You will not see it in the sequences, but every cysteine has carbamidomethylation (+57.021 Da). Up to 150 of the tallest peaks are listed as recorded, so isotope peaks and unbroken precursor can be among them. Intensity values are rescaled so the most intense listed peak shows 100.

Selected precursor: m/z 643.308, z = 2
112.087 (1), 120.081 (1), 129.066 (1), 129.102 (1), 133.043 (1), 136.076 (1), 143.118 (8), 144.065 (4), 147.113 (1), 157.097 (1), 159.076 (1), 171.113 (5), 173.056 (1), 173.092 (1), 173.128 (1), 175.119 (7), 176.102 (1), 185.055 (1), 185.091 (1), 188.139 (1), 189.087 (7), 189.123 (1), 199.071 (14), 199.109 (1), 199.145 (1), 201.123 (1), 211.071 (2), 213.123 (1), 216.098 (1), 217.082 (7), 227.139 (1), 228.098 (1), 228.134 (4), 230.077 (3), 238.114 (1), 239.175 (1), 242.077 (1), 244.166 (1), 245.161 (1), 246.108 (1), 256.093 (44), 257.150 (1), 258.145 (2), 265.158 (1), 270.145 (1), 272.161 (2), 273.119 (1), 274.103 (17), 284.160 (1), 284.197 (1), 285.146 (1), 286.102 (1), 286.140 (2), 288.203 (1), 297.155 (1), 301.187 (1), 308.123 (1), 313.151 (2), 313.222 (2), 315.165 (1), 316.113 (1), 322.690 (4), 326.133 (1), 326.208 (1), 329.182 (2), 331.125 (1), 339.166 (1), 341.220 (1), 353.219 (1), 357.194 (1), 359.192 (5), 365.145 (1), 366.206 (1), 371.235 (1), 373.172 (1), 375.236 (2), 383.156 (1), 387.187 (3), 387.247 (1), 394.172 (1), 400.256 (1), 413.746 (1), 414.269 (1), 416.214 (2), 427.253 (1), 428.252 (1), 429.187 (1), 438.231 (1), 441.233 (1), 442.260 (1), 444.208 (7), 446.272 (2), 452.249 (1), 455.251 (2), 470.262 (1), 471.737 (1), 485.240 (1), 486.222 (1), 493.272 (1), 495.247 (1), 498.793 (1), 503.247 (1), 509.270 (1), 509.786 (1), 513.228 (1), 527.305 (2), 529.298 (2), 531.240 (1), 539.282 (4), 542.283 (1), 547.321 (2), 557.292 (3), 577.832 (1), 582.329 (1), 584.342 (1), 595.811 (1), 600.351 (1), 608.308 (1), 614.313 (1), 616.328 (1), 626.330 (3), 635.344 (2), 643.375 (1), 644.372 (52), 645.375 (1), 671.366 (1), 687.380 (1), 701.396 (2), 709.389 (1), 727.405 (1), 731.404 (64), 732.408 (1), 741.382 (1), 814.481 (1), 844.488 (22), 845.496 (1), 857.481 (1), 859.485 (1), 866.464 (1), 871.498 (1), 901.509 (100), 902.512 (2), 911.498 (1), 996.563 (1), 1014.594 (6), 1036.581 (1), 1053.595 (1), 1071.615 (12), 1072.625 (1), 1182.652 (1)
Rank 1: TSPSAPSGMEPPK
Certainty: good, 90%
PTMs: none; Elemental formula: C54H88N14O20S; Matched intensity: 5%; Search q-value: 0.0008; Protein match: Usherin (USH2A, O75445)
Ion assignments:
m/z 147.113: y1
m/z 244.166: y2
m/z 341.220: y3
m/z 470.262: y4
m/z 189.087: b2
m/z 286.140: b3
m/z 373.172: b4
m/z 444.208: b5
m/z 129.102: y1-H2O
m/z 227.139: y2-NH3
m/z 452.249: y4-H2O
m/z 258.145: a3
m/z 416.214: a5

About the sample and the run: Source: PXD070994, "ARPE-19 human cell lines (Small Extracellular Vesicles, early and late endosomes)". Sampled organism(s): Homo sapiens. Conditions of this sample: strain: ARPE-19; material: small extracellular vesicles. Digest: trypsin. The mass spectrometer was Q Exactive HF.